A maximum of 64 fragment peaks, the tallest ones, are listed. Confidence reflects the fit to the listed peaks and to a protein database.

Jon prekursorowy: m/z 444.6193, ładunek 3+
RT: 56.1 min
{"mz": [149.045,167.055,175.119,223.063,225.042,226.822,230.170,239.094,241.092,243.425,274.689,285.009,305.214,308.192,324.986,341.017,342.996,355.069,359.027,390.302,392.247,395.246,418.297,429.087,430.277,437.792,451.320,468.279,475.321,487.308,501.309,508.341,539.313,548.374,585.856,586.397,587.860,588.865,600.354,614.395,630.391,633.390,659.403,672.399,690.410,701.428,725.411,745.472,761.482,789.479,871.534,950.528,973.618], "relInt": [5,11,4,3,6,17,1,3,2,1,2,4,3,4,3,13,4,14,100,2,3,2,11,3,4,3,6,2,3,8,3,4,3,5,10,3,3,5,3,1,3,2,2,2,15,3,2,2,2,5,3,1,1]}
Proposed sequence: (+304.21)-RGLASIALAR
Confidence: 90%
Modified residues: a TMTpro tag on the N-terminus; Calculated monoisotopic mass: 1330.8370 Da; Precursor mass error: -0.7 ppm; Matched intensity: 12%; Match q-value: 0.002; Species: Bdellovibrio bacteriovorus; Measured neutral mass: 1330.836 Da; Order taken from the database: G2-L3, L8-A9
Explained peaks: 487.308 is b7++ | 789.479 is b5+ | 175.119 is y1+ | 430.277 is y4+ | 630.391 is y6+ | 701.428 is y7+ | 305.214 is cleaved tag | 501.309 is b2-NH3+ | 871.534 is y9+ | 395.246 is b5++ | 614.395 is b3-NH3+ | 973.618 is b7+

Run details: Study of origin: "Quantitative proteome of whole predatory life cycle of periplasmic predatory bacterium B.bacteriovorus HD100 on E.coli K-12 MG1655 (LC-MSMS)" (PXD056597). The analysed material came from Bdellovibrio bacteriovorus HD100. Sample details: strain: HD100 and K-12 MG1655; material: cell pellet; genotype: wild type; medium: Ca/HEPES buffer. Enzyme: trypsin. Instrument for these spectra: Orbitrap Fusion Lumos.